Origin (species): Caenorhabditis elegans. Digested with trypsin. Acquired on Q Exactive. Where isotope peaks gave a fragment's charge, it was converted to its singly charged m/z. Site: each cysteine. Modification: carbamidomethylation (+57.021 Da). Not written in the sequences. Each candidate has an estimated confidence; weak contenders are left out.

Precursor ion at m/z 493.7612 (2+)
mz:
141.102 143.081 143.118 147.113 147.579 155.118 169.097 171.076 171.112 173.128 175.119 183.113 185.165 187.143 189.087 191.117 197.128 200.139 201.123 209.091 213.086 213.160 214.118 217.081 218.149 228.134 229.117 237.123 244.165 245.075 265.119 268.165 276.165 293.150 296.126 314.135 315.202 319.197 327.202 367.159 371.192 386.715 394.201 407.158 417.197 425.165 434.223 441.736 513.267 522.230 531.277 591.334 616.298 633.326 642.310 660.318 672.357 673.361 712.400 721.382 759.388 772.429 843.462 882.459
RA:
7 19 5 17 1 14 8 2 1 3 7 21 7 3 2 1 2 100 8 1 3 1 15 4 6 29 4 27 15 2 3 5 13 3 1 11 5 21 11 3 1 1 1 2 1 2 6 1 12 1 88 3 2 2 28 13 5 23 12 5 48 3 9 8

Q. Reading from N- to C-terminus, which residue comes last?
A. Residue: lysine (K).

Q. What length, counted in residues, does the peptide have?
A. 9 residues in total.

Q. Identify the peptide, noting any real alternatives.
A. NLVEPN[Deamidated]TAK - 0.99

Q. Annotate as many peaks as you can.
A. 147.11 y1 | 218.15 y2 | 319.20 y3 | 434.22 y4 | 531.28 y5 | 660.32 y6 | 759.39 y7 | 228.13 b2 | 327.20 b3 | 201.12 y2-NH3 | 417.20 y4-NH3 | 513.27 y5-H2O | 642.31 y6-H2O | 371.19 y7-H2O 2+ | 200.14 a2 | 185.17 internal LV-CO | 189.09 internal N[Deamidated]T-CO | 213.09 internal PN[Deamidated] | 213.16 internal LV | 217.08 internal N[Deamidated]T | 229.12 internal VE | 296.13 internal PN[Deamidated]T-H2O | 314.14 internal PN[Deamidated]T

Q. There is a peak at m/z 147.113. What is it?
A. m/z: 147.113 | Ion: y1 | Description: the last residue (K), charge 1+

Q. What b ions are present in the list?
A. b2 and b3.

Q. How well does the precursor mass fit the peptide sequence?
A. Using the theoretical m/z of 493.7613, one obtains an error of -0.2 ppm.

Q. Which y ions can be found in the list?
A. y1, y2, y3, y4, y5, y6 and y7.